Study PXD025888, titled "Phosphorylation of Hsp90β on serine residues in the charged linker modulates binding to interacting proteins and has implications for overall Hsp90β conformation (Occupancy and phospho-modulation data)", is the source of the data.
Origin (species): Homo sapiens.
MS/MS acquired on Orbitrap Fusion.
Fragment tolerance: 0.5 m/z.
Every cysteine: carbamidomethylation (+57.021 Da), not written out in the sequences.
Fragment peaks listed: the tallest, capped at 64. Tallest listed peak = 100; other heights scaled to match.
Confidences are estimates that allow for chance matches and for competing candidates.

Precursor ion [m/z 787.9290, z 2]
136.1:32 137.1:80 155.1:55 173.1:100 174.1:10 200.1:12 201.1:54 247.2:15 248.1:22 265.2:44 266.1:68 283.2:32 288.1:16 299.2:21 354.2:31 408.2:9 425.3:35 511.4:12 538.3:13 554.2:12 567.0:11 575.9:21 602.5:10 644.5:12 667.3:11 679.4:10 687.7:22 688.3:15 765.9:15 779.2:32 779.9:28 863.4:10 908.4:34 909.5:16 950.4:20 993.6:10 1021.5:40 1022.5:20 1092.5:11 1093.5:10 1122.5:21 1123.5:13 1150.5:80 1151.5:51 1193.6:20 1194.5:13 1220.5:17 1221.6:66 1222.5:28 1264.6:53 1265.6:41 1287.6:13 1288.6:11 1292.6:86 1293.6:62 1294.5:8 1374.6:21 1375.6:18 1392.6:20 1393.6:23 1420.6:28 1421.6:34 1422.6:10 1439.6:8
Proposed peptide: TVSPDR(+10.01)LELEAAQK(+8.01) [99%]
Mods: a heavy SILAC label on R6 and a heavy SILAC label on K14
Elemental formula: C54[13C]12H113N13[15N]6O24
Monoisotopic mass: 1573.8431 Da
Error: +0.2 ppm
Bonds covered: 10 of 13
Observed mass: 1573.843 Da
Order not fixed by the main ion series: T1-V2, P4-D5, L7-E8
Peak identities: 173.1 = a2+; 1292.6 = b12+; 1150.5 = b10+; 137.1 = y1-H2O+; 266.1 = y2-NH3+; 1221.6 = b11+; 1293.6 = b12+ isotope; 155.1 = y1+; 201.1 = b2+; 1151.5 = b10+ isotope; 265.2 = y2-H2O+; 1021.5 = b9+; 425.3 = y4+; 908.4 = b8+; 283.2 = y2+; 354.2 = y3+; 1222.5 = b11+ isotope; 1420.6 = b13+; 687.7 = y12++; 1374.6 = y12+; 1122.5 = a10+; 575.9 = b10++; 1022.5 = b9+ isotope; 1193.6 = a11+; 1375.6 = y12+ isotope; 909.5 = y8+; 288.1 = b3+; 538.3 = y9++; 1287.6 = y11+; 554.2 = y5+; 511.4 = b9++; 644.5 = y11++; 667.3 = y6+; 1288.6 = y11+ isotope; 408.2 = y4-NH3+